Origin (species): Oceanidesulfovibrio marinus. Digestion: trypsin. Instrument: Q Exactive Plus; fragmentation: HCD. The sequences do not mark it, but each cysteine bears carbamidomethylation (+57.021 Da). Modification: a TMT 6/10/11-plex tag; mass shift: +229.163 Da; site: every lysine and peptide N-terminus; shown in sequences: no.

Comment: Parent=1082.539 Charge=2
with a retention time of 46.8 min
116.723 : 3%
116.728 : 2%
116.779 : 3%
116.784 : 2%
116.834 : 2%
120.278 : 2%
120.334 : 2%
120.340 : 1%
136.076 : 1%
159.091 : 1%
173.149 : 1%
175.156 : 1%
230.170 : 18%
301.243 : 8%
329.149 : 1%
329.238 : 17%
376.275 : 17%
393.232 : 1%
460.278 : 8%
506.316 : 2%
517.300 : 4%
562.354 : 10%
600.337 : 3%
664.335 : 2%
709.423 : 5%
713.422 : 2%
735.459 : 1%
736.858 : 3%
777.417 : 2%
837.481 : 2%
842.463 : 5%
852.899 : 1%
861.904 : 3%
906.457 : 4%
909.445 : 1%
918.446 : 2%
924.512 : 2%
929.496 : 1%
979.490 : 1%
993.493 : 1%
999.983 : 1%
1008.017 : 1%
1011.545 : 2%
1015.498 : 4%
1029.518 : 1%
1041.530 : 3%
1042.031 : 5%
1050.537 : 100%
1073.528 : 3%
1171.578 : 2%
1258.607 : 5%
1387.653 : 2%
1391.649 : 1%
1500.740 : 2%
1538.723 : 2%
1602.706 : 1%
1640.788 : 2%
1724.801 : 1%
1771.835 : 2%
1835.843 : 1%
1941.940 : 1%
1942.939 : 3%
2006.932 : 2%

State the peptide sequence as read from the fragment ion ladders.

The uncharged mass of the precursor at m/z 1082.539 (2+) is 2163.063 Da.

y-ion series, C-terminus onward, starting at 19.018 (water plus a proton):
y1 376.275: +357.257 = K(+229.16)
y2 562.354: +186.079 = W
y3 709.423: +147.069 = F
y4 837.481: +128.058 = Q
y5 924.512: +87.031 = S
y6 1011.545: +87.033 = S
y7 1171.578: +160.033 = C(+57.02)
y8 1258.607: +87.029 = S
y9 1387.653: +129.046 = E
y10 1500.740: +113.087 = L/I
y? 1835.843: +335.103 = residues not identified by this step
From the last y ion to the whole peptide (MH+): 328.23 = V with the terminal +229.16

The b series is read from the N-terminus and starts from a proton (1.007):
b1 329.238: +328.231 = V with the terminal +229.16
b2 460.278: +131.040 = M
b3 517.300: +57.022 = G
b4 664.335: +147.035 = M(+15.99)
b5 777.417: +113.082 = L/I
b6 906.457: +129.040 = E
b7 993.493: +87.036 = S
b? 1602.706: +609.213 = residues not identified by this step
MH+ minus water minus the last b ion: 543.35 = a gap that may be K(+229.16) + W (this step gives no order)

We match the spectrum to VMGM[+15.9949]LESCSSQFWK, calculated mass 2163.057 Da. The ladders do not distinguish L from I.

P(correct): 0.99
What each peak is:
376.28 → y1
562.35 → y2
709.42 → y3
837.48 → y4
924.51 → y5
1011.55 → y6
1171.58 → y7
1258.61 → y8
1387.65 → y9
1500.74 → y10
852.90 → y12²⁺
1835.84 → y13
329.24 → b1
460.28 → b2
517.30 → b3
664.34 → b4
777.42 → b5
906.46 → b6
993.49 → b7
1602.71 → b12
1640.79 → y12-CH4SO
1771.84 → y13-CH4SO
600.34 → b4-CH4SO
713.42 → b5-CH4SO
842.46 → b6-CH4SO
929.50 → b7-CH4SO
1391.65 → b11-CH4SO
1538.72 → b12-CH4SO
1724.80 → b13-CH4SO
301.24 → a1
1050.54 → precursor-CH4SO²⁺
1073.53 → precursor-H2O²⁺
159.09 → imm(W)
230.17 → tag ion